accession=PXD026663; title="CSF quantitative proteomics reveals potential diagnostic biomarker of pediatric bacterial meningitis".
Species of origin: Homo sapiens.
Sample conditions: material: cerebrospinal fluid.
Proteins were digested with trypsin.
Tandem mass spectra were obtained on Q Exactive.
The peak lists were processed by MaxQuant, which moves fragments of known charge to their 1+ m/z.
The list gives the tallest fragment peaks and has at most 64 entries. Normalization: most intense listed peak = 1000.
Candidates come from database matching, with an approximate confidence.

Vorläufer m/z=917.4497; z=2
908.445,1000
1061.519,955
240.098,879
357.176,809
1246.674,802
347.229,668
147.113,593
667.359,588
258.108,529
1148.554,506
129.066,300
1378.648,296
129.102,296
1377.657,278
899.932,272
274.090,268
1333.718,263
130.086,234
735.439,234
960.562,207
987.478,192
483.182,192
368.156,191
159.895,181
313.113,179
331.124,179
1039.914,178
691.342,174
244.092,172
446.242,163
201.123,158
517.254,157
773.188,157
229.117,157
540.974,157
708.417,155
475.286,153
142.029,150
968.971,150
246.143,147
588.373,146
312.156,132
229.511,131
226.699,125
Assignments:
* 147.113 = y1
* 347.229 = y3
* 475.286 = y4
* 588.373 = y5
* 735.439 = y6
* 1246.674 = y11
* 1333.718 = y12
* 667.359 = y12^2
* 258.108 = b2
* 129.102 = y1-H2O
* 130.086 = y1-NH3
* 240.098 = b2-H2O
* 368.156 = b3-H2O
* 483.182 = b4-H2O
* 908.445 = precursor-H2O^2
* 201.123 = int. SL
* 244.092 = int. QD
* 313.113 = int. QDS-H2O
* 331.124 = int. QDS
Peptide call: EQQDSPGNKDFLQSLK
Certainty: 0.99
Alternative assignments: -
Chemical formula: C78H124N22O29; Monoisotopic mass: 1832.8905 Da; Mass error: -3.1 ppm; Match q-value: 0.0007; From protein: Alpha-2-antiplasmin (SERPINF2, P08697); Location: 446-461; Neutral mass: 1832.885 Da; Stretches of unproven order: E1-Q2, Q3-D4, P6-D10, S14-L15